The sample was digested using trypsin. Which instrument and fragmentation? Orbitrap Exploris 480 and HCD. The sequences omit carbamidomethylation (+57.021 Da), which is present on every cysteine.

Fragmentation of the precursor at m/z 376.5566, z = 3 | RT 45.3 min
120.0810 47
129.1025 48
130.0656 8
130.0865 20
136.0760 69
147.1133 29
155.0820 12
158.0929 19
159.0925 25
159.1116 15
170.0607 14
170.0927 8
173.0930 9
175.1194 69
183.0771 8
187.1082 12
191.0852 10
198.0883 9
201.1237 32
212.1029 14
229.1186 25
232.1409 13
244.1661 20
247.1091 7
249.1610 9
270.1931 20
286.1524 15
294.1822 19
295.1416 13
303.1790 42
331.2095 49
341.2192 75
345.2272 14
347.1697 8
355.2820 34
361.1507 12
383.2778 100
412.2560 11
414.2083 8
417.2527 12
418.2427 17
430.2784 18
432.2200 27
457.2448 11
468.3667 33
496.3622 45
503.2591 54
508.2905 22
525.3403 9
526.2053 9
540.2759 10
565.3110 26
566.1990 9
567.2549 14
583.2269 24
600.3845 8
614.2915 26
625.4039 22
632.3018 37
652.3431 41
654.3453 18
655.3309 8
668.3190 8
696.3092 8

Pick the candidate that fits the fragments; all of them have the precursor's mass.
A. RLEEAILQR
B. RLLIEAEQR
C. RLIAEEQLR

Select B (RLLIEAEQR). Matches (b and y ions) = 4 for A, 9 for B and 3 for C.

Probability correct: 99%
Fragment ions:
- 383.2778: b3+
- 175.1194: y1+
- 503.2591: y4+
- 496.3622: b4+
- 303.1790: y2+
- 632.3018: y5+
- 355.2820: a3+
- 468.3667: a4+
- 432.2200: y3+
- 614.2915: y5-H2O+
- 625.4039: b5+
- 270.1931: b2+
- 158.0929: y1-NH3+
- 286.1524: y2-NH3+
- 414.2083: y3-H2O+